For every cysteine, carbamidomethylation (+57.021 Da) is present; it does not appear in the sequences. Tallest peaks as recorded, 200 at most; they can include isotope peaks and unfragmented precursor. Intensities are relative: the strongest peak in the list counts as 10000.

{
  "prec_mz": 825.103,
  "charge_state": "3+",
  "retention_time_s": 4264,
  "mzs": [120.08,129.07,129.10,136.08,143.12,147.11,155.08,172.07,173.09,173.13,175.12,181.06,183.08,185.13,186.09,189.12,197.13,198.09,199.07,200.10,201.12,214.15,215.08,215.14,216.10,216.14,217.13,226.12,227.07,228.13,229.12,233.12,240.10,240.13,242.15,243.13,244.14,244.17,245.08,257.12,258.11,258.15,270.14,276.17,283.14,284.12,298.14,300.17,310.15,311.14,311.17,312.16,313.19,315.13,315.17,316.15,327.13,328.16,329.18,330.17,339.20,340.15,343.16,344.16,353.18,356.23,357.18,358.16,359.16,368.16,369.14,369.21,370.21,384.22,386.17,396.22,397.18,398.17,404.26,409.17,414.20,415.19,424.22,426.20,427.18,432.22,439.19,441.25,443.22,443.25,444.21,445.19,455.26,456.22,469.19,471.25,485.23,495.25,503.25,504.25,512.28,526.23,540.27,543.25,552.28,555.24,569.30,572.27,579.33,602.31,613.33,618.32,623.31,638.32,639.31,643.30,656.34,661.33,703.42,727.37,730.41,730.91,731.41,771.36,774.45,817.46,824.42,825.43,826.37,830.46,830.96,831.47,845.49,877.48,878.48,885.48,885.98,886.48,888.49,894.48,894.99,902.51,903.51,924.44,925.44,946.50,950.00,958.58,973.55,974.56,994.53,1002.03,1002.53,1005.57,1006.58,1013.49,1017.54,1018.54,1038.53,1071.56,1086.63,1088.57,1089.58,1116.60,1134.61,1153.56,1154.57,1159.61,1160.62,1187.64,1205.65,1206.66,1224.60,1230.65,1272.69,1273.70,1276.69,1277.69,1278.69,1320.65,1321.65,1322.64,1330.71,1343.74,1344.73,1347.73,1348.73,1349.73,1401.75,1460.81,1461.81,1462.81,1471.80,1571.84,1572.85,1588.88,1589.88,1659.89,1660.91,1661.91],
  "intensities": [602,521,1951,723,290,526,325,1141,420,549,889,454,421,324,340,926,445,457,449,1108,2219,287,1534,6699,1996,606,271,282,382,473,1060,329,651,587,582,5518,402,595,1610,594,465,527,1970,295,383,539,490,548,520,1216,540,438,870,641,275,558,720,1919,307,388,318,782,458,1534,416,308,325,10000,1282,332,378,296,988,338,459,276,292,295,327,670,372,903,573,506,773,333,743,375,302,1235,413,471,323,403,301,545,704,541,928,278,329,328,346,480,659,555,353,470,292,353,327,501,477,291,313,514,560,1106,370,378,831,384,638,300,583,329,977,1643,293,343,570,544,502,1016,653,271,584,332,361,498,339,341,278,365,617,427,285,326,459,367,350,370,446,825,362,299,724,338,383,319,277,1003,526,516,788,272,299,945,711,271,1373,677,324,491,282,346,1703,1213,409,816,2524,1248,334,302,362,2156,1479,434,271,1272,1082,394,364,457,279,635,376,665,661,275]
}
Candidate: IEDLSQQAQLAAAEKFKVQGEAV
Certainty: very strong, 99%
Theoretical neutral mass: 2472.2860 Da; Matched intensity: 59%; Cleavages seen: 17 of 22; Protein match: Nascent polypeptide-associated complex subunit alpha (NACA, Q13765); Species: Homo sapiens; Observed mass: 2472.287 Da
Explained peaks: 358.16 (b3), 215.14 (a2), 243.13 (b2), 201.12 (internal-LS), 1347.73 (y13), 216.10 (internal-SQ), 328.16 (internal-QQA), 1276.69 (y12), 245.08 (internal-ED), 344.16 (internal-SQQ), 1348.73 (y13 isotope), 1205.65 (y11), 359.16 (b3 isotope), 1460.81 (y14), 443.25 (a4), 1277.69 (y12 isotope), 200.10 (internal-QA), 1461.81 (y14 isotope), 229.12 (internal-DL), 877.48 (y8), 503.25 (y5), 189.12 (y2), 415.19 (internal-SQQA), 313.19 (internal-AQL), 730.41 (y7), 1005.57 (y9), 1134.61 (y10), 340.15 (b3-H2O), 485.23 (y5-H2O), 1206.66 (y11 isotope), 878.48 (y8 isotope), 240.10 (internal-GEA-H2O), 315.13 (internal-QGE), 731.41 (y7 isotope), 1588.88 (y15), 216.14 (a2 isotope), 120.08 (imm(F)), 257.12 (internal-QQ), 240.13 (internal-EK-H2O), 885.98 (y17-NH3++), 242.15 (internal-QL), 830.96 (y16++ isotope), 316.15 (internal-DLS), 173.13 (internal-LS-CO), 471.25 (b4), 831.47 (y16++ 2nd isotope), 311.17 (internal-LSQ-H2O), 258.15 (internal-EK), 1116.60 (y10-H2O), 894.48 (y17++), 298.14 (internal-DLS-H2O), 228.13 (internal-VQ), 445.19 (internal-EDLS), 258.11 (internal-GEA), 386.17 (internal-QGEA), 343.16 (internal-AAAE), 198.09 (internal-SQ-H2O), 1571.84 (y15-NH3), 1002.53 (y19++ isotope), 1349.73 (y13 2nd isotope), 444.21 (internal-DLSQ), 1278.69 (y12 2nd isotope), 456.22 (internal-QQAQ), 244.14 (b2 isotope), 1462.81 (y14 2nd isotope), 330.17 (a3), 227.07 (internal-ED-H2O), 1589.88 (y15 isotope), 441.25 (internal-QAQL), 414.20 (internal-VQGE), 1002.03 (y19++), 1006.58 (y9 isotope), 602.31 (y6), 540.27 (b5-H2O), 830.46 (y16++), 186.09 (internal-QG), 894.99 (y17++ isotope), 384.22 (internal-AQLA), 1330.71 (y13-NH3), 886.48 (y17-NH3++ isotope), 404.26 (internal-KFK), 357.18 (y4-H2O), 185.13 (internal-LA), 356.23 (internal-KVQ), 329.18 (internal-LSQ), 1013.49 (b9), 276.17 (internal-KF), 214.15 (internal-QL-CO), 950.00 (y18-NH3++), 1572.85 (y15-NH3 isotope), 504.25 (y5 isotope), 885.48 (y17-H2O++), 1187.64 (y11-H2O)

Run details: Source organism: Homo sapiens. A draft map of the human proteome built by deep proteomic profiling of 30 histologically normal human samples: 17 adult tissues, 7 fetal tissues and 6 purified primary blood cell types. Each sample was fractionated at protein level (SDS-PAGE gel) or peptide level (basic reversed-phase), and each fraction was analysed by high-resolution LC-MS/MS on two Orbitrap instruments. Sample details: clinical group: histologically normal; time: fetal; material: liver; extract: basic reversed-phase peptide fractionation; method: basic reversed-phase fractionation, LTQ Orbitrap Elite; fraction: 10. Fragmentation was carried out by HCD.